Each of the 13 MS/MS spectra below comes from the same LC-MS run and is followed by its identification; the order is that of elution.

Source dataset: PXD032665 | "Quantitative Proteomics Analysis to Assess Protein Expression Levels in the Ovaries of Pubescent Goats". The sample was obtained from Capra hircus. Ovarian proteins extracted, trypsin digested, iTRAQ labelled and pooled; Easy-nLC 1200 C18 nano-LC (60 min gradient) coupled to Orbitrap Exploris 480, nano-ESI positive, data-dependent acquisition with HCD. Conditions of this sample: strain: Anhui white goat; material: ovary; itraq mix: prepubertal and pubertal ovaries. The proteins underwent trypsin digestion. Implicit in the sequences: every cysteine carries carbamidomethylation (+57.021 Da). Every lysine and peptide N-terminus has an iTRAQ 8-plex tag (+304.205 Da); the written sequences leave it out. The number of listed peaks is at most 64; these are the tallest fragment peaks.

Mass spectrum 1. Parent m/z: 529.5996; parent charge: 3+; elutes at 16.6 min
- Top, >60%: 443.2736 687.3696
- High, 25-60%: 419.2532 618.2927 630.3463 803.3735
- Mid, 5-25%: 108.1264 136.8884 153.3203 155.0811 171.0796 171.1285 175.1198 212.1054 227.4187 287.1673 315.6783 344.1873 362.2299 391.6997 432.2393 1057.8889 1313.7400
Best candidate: GGPGGGPGGAGGGSGQR
Certainty: 90%
Other contenders: n/a
Peaks accounted for:
mz,ion
175.1198,y1+
618.2927,y7+
803.3735,y10+
362.2299,b1+
419.2532,b2+
630.3463,b5+
687.3696,b6+
155.0811,internal GP

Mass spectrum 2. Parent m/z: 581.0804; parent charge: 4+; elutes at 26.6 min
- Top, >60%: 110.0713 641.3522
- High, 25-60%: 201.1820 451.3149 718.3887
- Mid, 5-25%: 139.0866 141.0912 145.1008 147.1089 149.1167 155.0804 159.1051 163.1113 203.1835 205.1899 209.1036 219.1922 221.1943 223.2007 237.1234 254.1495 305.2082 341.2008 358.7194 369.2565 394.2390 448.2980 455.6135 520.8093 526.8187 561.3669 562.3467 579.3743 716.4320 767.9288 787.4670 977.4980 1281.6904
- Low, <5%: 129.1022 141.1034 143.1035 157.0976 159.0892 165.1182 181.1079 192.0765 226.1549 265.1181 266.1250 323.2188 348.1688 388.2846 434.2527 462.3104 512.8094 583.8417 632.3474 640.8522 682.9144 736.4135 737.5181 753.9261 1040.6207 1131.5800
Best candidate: KWEGGDPGVAHQK
Certainty: 99%
Other contenders: n/a
Peaks accounted for:
mz,ion
451.3149,y1+
579.3743,y2+
716.4320,y3+
358.7194,y3++
787.4670,y4+
394.2390,y4++
1040.6207,y7+
520.8093,y7++
737.5181,b1+
369.2565,b1++
526.8187,b3++
583.8417,b5++
1281.6904,b6+
641.3522,b6++
718.3887,b8++
767.9288,b9++
561.3669,y2-H2O+
562.3467,y2-NH3+
632.3474,b6-H2O++
129.1022,internal GV-CO
155.0804,internal PG
157.0976,internal GV
181.1079,internal AH-CO
209.1036,internal AH
254.1495,internal PGV
266.1250,internal HQ
110.0713,immonium H
159.0892,immonium W

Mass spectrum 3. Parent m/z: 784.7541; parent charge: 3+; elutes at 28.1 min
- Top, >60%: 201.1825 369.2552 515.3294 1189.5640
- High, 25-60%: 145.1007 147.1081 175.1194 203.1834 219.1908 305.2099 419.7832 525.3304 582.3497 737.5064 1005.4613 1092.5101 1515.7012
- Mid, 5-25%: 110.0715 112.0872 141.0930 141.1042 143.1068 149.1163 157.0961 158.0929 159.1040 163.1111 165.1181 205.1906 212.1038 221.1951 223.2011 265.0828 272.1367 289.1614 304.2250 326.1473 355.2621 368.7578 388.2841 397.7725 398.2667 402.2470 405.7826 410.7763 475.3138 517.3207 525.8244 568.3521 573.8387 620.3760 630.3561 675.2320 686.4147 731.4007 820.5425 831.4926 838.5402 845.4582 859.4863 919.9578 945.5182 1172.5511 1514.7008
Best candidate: KTPNNPSCNTDLINR
Certainty: 99%
Other contenders: n/a
Peaks accounted for:
mz,ion
175.1194,y1+
289.1614,y2+
402.2470,y3+
515.3294,y4+
630.3561,y5+
731.4007,y6+
845.4582,y7+
1005.4613,y8+
1092.5101,y9+
1189.5640,y10+
1514.7008,y13+
737.5064,b1+
369.2552,b1++
419.7832,b2++
525.3304,b4++
582.3497,b5++
158.0929,y1-NH3+
272.1367,y2-NH3+
1172.5511,y10-NH3+
820.5425,b2-H2O+
410.7763,b2-H2O++
573.8387,b5-NH3++
212.1038,internal PN
326.1473,internal PNN
112.0872,immonium R-NH3
305.2099,cleaved tag
1515.7012,y13+ isotope

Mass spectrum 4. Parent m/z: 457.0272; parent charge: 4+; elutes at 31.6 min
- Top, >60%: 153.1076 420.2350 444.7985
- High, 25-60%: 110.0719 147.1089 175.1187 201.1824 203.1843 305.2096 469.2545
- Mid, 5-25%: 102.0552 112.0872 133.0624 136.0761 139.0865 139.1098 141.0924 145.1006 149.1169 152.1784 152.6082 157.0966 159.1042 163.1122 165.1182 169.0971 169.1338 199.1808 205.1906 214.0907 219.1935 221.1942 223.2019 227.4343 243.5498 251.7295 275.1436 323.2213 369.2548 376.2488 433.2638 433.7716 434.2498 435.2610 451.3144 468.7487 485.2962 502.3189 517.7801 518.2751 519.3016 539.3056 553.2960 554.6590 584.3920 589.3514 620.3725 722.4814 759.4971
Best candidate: DVFRDPALKR
Certainty: 99%
Other contenders: n/a
Peaks accounted for:
mz,ion
175.1187,y1+
444.7985,y5++
502.3189,y6++
420.2350,b1+
519.3016,b2+
469.2545,b5++
517.7801,b6++
553.2960,b7++
112.0872,immonium R-NH3
305.2096,cleaved tag

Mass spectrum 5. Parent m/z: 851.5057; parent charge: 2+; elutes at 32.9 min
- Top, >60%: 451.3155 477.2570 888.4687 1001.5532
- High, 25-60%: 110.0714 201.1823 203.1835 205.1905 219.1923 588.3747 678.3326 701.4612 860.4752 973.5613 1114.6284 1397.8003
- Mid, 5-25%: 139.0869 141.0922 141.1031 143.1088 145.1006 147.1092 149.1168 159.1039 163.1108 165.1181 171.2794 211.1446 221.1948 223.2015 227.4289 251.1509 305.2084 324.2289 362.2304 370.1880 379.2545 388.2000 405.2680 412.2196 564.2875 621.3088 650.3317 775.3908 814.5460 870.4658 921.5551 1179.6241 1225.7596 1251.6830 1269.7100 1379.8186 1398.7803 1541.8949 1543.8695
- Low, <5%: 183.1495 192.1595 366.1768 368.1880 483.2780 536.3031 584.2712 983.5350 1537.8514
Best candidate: GDSGGPLIIHK
Certainty: 99%
Other contenders: n/a
Peaks accounted for:
mz,ion
451.3155,y1+
588.3747,y2+
701.4612,y3+
814.5460,y4+
1225.7596,y9+
362.2304,b1+
477.2570,b2+
564.2875,b3+
621.3088,b4+
678.3326,b5+
775.3908,b6+
888.4687,b7+
1001.5532,b8+
1114.6284,b9+
1251.6830,b10+
870.4658,b7-H2O+
983.5350,b8-H2O+
536.3031,a3+
860.4752,a7+
973.5613,a8+
183.1495,internal PL-CO
211.1446,internal PL
251.1509,internal IH
324.2289,internal PLI
110.0714,immonium H
305.2084,cleaved tag

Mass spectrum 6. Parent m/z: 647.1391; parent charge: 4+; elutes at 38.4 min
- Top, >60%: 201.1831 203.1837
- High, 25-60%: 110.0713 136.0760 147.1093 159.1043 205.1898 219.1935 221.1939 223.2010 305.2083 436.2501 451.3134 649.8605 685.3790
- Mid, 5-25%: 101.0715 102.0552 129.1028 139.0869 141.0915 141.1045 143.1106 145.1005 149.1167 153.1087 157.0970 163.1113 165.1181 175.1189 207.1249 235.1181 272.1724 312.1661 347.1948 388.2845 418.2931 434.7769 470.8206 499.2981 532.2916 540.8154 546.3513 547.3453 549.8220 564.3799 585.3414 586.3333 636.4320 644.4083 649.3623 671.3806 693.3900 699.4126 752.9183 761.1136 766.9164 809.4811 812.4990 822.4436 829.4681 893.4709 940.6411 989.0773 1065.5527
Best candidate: MKETAEAYLGKK
Certainty: 99%
Other contenders: n/a
Peaks accounted for:
mz,ion
451.3134,y1+
940.6411,y3+
470.8206,y3++
644.4083,y6++
436.2501,b1+
434.7769,b2++
499.2981,b3++
549.8220,b4++
585.3414,b5++
649.8605,b6++
685.3790,b7++
766.9164,b8++
540.8154,b4-H2O++
102.0552,immonium E
136.0760,immonium Y
305.2083,cleaved tag

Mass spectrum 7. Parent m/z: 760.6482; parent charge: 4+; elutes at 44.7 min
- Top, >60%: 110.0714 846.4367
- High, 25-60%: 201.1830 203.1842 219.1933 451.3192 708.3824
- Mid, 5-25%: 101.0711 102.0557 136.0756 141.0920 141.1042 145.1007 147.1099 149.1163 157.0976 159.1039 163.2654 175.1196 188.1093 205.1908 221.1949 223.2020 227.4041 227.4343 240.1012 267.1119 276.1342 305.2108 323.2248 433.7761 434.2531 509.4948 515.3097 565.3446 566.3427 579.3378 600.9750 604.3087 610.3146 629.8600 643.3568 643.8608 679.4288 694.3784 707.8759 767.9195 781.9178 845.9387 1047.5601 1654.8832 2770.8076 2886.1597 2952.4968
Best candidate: EKYQEEFEHFQQELDK
Certainty: 99%
Other contenders: n/a
Peaks accounted for:
mz,ion
451.3192,y1+
566.3427,y2+
679.4288,y3+
434.2531,b1+
433.7761,b2++
515.3097,b3++
579.3378,b4++
643.8608,b5++
708.3824,b6++
781.9178,b7++
846.4367,b8++
610.3146,b9+++
1047.5601,y6-NH3+
276.1342,internal FQ
101.0711,immonium Q
102.0557,immonium E
110.0714,immonium H
136.0756,immonium Y
305.2108,cleaved tag

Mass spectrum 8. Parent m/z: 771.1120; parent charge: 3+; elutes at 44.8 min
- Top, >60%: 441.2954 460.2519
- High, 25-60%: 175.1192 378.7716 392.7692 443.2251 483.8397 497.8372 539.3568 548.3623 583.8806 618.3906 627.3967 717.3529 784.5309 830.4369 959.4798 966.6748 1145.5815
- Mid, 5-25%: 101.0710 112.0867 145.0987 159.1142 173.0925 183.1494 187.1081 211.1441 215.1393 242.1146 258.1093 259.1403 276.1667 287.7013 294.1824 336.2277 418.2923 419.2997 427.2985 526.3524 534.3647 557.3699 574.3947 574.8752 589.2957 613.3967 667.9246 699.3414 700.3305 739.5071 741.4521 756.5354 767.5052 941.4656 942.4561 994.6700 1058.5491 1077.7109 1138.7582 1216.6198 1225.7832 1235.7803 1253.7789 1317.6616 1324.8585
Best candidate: LRPIPITASVEIQEPSTR
Certainty: 99%
Other contenders: n/a
Peaks accounted for:
mz,ion
175.1192,y1+
276.1667,y2+
460.2519,y4+
589.2957,y5+
717.3529,y6+
830.4369,y7+
959.4798,y8+
1058.5491,y9+
1145.5815,y10+
1216.6198,y11+
1317.6616,y12+
418.2923,b1+
574.3947,b2+
287.7013,b2++
336.2277,b3++
784.5309,b4+
392.7692,b4++
441.2954,b5++
994.6700,b6+
497.8372,b6++
548.3623,b7++
583.8806,b8++
1253.7789,b9+
627.3967,b9++
741.4521,b11++
259.1403,y2-NH3+
443.2251,y4-NH3+
699.3414,y6-H2O+
700.3305,y6-NH3+
941.4656,y8-H2O+
942.4561,y8-NH3+
557.3699,b2-NH3+
767.5052,b4-NH3+
1077.7109,b7-H2O+
539.3568,b7-H2O++
574.8752,b8-H2O++
1235.7803,b9-H2O+
618.3906,b9-H2O++
667.9246,b10-H2O++
756.5354,a4+
966.6748,a6+
1225.7832,a9+
145.0987,internal TA-CO
159.1142,internal SV-CO
173.0925,internal TA
183.1494,internal PI-CO
187.1081,internal SV
211.1441,internal PI
215.1393,internal IT
258.1093,internal QE
101.0710,immonium Q
112.0867,immonium R-NH3

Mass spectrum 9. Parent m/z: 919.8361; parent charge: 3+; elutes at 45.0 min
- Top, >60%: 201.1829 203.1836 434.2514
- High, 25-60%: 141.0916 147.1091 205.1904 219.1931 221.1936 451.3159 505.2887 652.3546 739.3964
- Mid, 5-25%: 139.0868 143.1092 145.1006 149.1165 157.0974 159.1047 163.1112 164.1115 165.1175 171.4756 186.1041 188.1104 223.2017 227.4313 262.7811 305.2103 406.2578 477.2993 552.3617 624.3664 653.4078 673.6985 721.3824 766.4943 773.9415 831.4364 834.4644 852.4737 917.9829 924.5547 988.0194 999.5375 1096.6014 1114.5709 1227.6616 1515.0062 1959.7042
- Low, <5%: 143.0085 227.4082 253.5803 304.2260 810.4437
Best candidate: EAFSLFDKDGDGTITTK
Certainty: 99%
Other contenders: n/a
Peaks accounted for:
mz,ion
451.3159,y1+
552.3617,y2+
653.4078,y3+
766.4943,y4+
924.5547,y6+
1096.6014,y8+
434.2514,b1+
505.2887,b2+
652.3546,b3+
739.3964,b4+
852.4737,b5+
999.5375,b6+
1114.5709,b7+
773.9415,b8++
831.4364,b9++
721.3824,b4-H2O+
834.4644,b5-H2O+
406.2578,a1+
477.2993,a2+
624.3664,a3+
305.2103,cleaved tag

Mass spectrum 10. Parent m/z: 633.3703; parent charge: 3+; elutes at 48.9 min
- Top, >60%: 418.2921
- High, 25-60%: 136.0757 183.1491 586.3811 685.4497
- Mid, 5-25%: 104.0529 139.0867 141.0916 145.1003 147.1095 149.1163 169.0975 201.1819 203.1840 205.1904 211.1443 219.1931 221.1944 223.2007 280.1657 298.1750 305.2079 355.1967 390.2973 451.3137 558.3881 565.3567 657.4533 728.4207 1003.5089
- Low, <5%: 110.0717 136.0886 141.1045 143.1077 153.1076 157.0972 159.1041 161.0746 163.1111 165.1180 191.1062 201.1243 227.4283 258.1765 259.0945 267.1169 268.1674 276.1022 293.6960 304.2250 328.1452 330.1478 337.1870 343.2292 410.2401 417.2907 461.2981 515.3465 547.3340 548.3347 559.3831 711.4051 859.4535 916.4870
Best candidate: LPAVPLSGMYNK
Certainty: 99%
Other contenders: n/a
Peaks accounted for:
mz,ion
451.3137,y1+
565.3567,y2+
728.4207,y3+
859.4535,y4+
916.4870,y5+
1003.5089,y6+
418.2921,b1+
515.3465,b2+
586.3811,b3+
685.4497,b4+
548.3347,y2-NH3+
390.2973,a1+
558.3881,a3+
657.4533,a4+
169.0975,internal PA
183.1491,internal PL-CO
211.1443,internal PL
280.1657,internal PLS-H2O
298.1750,internal PLS
355.1967,internal PLSG
104.0529,immonium M
136.0757,immonium Y
305.2079,cleaved tag

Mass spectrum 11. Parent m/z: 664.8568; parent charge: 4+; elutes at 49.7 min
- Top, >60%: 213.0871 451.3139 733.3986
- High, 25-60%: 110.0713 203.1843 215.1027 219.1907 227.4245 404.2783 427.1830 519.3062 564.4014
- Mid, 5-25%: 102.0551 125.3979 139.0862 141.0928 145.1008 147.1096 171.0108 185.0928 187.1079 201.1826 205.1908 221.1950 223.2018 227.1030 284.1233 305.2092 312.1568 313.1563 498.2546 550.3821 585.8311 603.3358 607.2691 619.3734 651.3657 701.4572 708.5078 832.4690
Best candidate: VDVDVPDVDVEGPEWHLK
Certainty: 90%
Other contenders: n/a
Peaks accounted for:
mz,ion
451.3139,y1+
564.4014,y2+
701.4572,y3+
585.8311,y7++
404.2783,b1+
519.3062,b2+
733.3986,b4+
832.4690,b5+
185.0928,internal PD-CO
187.1079,internal DV-CO
213.0871,internal PD
215.1027,internal DV
227.1030,internal PE
284.1233,internal EGP
312.1568,internal DVP
427.1830,internal DVPD
102.0551,immonium E
110.0713,immonium H
305.2092,cleaved tag

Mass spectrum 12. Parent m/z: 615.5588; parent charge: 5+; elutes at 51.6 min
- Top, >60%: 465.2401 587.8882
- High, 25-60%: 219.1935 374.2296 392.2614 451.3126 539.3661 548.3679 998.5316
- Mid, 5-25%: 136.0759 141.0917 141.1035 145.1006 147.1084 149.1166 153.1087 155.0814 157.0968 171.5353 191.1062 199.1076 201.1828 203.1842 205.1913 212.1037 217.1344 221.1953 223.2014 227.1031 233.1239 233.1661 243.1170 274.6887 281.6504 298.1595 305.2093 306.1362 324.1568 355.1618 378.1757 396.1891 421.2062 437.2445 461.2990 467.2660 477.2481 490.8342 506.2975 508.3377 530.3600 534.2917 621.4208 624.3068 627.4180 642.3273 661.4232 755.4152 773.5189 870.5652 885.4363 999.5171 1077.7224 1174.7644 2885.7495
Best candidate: CPPPELPGGPSVFIFPPKPK
Certainty: 90%
Other contenders: n/a
Peaks accounted for:
mz,ion
451.3126,y1+
548.3679,y2+
274.6887,y2++
490.8342,y3++
1077.7224,y4+
539.3661,y4++
1174.7644,y5+
587.8882,y5++
392.2614,y5+++
661.4232,y6++
465.2401,b1+
885.4363,b5+
998.5316,b6+
530.3600,y2-H2O+
437.2445,a1+
534.2917,a2+
155.0814,internal PG
199.1076,internal PE-CO
212.1037,internal PGG
227.1031,internal PE
421.2062,internal PPPE
305.2093,cleaved tag

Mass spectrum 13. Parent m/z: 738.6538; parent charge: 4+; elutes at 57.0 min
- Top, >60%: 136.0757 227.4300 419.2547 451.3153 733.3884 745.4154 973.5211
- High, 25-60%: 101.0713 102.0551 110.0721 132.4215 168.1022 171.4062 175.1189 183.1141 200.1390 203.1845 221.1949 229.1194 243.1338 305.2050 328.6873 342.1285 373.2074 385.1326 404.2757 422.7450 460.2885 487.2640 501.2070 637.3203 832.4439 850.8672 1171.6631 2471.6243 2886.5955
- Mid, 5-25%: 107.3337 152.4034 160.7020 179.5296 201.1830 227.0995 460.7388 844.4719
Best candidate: NPTGAVEVQVPEDPVVALVGTDATLR
Certainty: 90%
Other contenders: n/a
Peaks accounted for:
mz,ion
175.1189,y1+
460.2885,y4+
733.3884,y7+
832.4439,y8+
419.2547,b1+
745.4154,b5+
844.4719,b6+
973.5211,b7+
342.1285,internal PED
637.3203,internal PEDPVV
101.0713,immonium Q
102.0551,immonium E